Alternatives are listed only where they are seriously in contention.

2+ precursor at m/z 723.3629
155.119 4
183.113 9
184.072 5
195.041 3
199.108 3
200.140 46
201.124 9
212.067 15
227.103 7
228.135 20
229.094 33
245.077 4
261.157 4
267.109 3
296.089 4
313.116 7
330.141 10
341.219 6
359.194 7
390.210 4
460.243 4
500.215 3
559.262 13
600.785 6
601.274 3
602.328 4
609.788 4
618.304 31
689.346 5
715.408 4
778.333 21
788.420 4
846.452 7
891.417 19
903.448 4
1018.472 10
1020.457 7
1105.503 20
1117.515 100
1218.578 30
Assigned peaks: {"200.140": "a2", "228.135": "b2", "341.219": "b3", "359.194": "y3", "460.243": "y4", "600.785": "y11-H2O 2+", "689.346": "y6", "788.420": "y7", "903.448": "y8", "1018.472": "y9", "1105.503": "y10", "1218.578": "y11"}
Candidate peptides: {"NILSN(+0.98)DVTQTPDK": "99%"}
Mods: deamidation on N5
Theoretical neutral mass: 1444.7046 Da
Mass error: +4.6 ppm
Explained intensity: 32%
Bond coverage: 8 of 12
Neutral mass: 1444.711 Da

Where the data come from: Sample conditions: organism: Plasmodium falciparum; strain: NF54; extract: streptavidin pull-down of biotinylated proteins; method: nanoLC-MS/MS Orbitrap Exploris 480 DDA positive mode. For digestion, trypsin was used. These are HCD spectra.